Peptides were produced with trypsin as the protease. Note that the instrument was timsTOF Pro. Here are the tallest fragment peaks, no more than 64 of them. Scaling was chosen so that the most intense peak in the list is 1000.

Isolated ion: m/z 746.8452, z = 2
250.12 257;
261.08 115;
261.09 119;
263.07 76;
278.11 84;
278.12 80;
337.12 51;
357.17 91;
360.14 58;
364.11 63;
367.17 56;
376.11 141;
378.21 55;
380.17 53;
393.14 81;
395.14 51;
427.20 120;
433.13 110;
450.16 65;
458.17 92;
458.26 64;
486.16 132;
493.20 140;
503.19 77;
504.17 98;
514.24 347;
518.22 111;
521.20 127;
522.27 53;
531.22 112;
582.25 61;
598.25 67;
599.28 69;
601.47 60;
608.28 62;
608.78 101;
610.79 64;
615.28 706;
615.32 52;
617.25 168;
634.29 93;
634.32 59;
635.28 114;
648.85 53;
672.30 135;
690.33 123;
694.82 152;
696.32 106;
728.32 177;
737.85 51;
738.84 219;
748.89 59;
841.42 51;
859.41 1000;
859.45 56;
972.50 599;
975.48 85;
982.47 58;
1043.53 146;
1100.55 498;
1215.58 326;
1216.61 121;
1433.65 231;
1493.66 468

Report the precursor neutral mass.
1491.676 Da = 2 × (m/z − 1.00728).

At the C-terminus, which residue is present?
Arginine (R).

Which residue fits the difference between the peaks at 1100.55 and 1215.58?
gap=115.03; residue=aspartate (D); residue mass=115.03

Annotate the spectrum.
a2+ at 250.12 | b2-NH3+ at 261.08 | b2+ at 278.11 | int. DGAL at 357.17 | b3-NH3+ at 376.11 | b3+ at 393.14 | y3+ at 427.20 | b4-NH3+ at 433.13 | b4+ at 450.16 | b5-H2O+ at 503.19 | b5-NH3+ at 504.17 | y4+ at 514.24 | b5+ at 521.20 | y9++ at 522.27 | y5-NH3+ at 598.25 | y11-H2O++ at 599.28 | y5+ at 615.28 | b6-NH3+ at 617.25 | b6+ at 634.29 | y6-H2O+ at 728.32 | precursor-H2O++ at 737.85 | y7+ at 859.41 | y8+ at 972.50 | y9+ at 1043.53 | y10+ at 1100.55 | y11+ at 1215.58

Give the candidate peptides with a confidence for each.
NYDGALLMTSHDR
Estimated confidence: confident